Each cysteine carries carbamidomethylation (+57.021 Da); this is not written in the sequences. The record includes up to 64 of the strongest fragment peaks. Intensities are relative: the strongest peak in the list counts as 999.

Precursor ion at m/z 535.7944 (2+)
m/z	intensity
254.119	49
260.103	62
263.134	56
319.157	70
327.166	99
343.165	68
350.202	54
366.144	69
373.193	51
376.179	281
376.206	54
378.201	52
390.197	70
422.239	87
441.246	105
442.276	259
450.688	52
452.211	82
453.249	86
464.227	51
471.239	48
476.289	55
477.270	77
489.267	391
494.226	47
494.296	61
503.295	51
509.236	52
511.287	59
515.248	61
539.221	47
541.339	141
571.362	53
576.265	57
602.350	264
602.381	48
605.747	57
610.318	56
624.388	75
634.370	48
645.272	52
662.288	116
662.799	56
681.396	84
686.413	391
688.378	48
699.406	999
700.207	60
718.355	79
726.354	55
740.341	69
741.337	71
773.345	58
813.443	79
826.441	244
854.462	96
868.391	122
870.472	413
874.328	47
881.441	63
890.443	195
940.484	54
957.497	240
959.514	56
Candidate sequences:
1. LSGNPILGDGK - confident, 99%
Formula: C46H79N13O16
Monoisotopic mass: 1069.5768 Da
Mass error: -2.4 ppm
Explained intensity: 42%
Bonds covered: 8 of 10
Order not fixed by the main ion series: D9-K11
Explained peaks:
254.119	49	unassigned
260.103	62	unassigned
263.134	56	unassigned
319.157	70	y3
327.166	99	unassigned
343.165	68	unassigned
350.202	54	y7²⁺
366.144	69	unassigned
373.193	51	unassigned
376.179	281	y4
376.206	54	unassigned
378.201	52	unassigned
390.197	70	unassigned
422.239	87	unassigned
441.246	105	unassigned
442.276	259	unassigned
450.688	52	unassigned
452.211	82	b5-NH3
453.249	86	unassigned
464.227	51	unassigned
471.239	48	unassigned
476.289	55	unassigned
477.270	77	unassigned
489.267	391	y5
494.226	47	unassigned
494.296	61	unassigned
503.295	51	unassigned
509.236	52	unassigned
511.287	59	unassigned
515.248	61	unassigned
539.221	47	unassigned
541.339	141	unassigned
571.362	53	unassigned
576.265	57	unassigned
602.350	264	y6
602.381	48	unassigned
605.747	57	unassigned
610.318	56	unassigned
624.388	75	unassigned
634.370	48	unassigned
645.272	52	unassigned
662.288	116	unassigned
662.799	56	unassigned
681.396	84	y7-H2O
686.413	391	unassigned
688.378	48	unassigned
699.406	999	y7
700.207	60	unassigned
718.355	79	unassigned
726.354	55	unassigned
740.341	69	unassigned
741.337	71	unassigned
773.345	58	unassigned
813.443	79	y8
826.441	244	unassigned
854.462	96	unassigned
868.391	122	unassigned
870.472	413	y9
874.328	47	unassigned
881.441	63	unassigned
890.443	195	unassigned
940.484	54	y10-NH3
957.497	240	y10
959.514	56	unassigned

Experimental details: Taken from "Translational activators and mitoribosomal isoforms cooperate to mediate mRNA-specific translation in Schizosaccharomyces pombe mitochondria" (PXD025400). The specimen is from Schizosaccharomyces pombe 927. Conditions of this sample: material: mitochondria; extract: anti-cMyc immunoprecipitate. Digestion was done with trypsin. The instrument used was timsTOF Pro.